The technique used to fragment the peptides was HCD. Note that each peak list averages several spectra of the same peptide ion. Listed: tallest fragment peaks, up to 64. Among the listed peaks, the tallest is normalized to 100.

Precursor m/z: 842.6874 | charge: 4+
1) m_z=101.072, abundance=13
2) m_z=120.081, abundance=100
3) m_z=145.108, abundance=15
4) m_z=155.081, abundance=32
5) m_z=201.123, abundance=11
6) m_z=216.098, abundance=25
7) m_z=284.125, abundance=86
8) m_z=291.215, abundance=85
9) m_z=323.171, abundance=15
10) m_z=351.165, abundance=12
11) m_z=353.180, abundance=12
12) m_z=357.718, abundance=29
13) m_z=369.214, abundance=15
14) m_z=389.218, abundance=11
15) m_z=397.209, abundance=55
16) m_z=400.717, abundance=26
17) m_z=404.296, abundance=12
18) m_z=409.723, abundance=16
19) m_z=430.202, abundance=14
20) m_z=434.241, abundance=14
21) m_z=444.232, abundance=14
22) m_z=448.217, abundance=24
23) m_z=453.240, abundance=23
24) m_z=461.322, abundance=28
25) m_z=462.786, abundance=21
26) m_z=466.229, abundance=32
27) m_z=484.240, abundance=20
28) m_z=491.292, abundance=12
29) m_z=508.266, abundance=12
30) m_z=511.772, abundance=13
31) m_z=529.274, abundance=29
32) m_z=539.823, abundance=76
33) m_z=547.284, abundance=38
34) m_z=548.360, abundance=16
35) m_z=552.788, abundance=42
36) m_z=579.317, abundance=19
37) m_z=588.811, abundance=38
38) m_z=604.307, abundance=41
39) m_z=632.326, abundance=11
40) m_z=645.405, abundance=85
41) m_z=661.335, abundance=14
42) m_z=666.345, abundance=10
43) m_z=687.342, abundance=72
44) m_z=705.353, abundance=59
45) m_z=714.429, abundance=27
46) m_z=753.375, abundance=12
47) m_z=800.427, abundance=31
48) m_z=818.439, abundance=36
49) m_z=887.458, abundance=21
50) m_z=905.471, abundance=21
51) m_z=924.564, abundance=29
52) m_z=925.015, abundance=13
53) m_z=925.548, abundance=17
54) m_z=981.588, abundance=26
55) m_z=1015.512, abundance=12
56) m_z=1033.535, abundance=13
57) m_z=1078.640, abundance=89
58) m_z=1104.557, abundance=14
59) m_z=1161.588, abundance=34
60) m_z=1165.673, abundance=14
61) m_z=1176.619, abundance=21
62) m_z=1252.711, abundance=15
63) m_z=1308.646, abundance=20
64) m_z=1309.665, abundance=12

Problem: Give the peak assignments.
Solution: F immonium 120.081, y10-H3PO4 1078.640, internal-PGE 284.125, y1 291.215, y5 645.405, y10-H3PO4++ 539.823, b6-H2O 687.342, b6 705.353, internal-LPGE 397.209, b5 604.307, y10++ 588.811, b4 547.284, b7 818.439, b11 1161.588, internal-PG 155.081, b7-H2O 800.427, b4-H2O 529.274, y6-H3PO4++ 357.718, y8-H3PO4 924.564, y3 461.322, y6-H3PO4 714.429, y9-H3PO4 981.588, internal-SQ 216.098, b3 448.217, y10 1176.619, b8 905.471, y8-H3PO4++ 462.786, b8-H2O 887.458, internal-PGELS 484.240, b12 1308.646, y12-H3PO4 1252.711, whole tag 145.108, b3-H2O 430.202, b10 1104.557, y11-H3PO4 1165.673, y18-H3PO4++ 925.015, Q immonium 101.072, b9 1033.535, y8++ 511.772, b12 13C 1309.665, y2 404.296, y9-H3PO4++ 491.292, b9-H2O 1015.512, internal-AGFL 389.218, y11++ 632.326, internal-LS 201.123

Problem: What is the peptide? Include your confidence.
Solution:
#1 [iTRAQ4plex]-DTSVGTLSQAGFLPGELSLSSPGPLS[Phospho]PSGIK[iTRAQ4plex], 0.99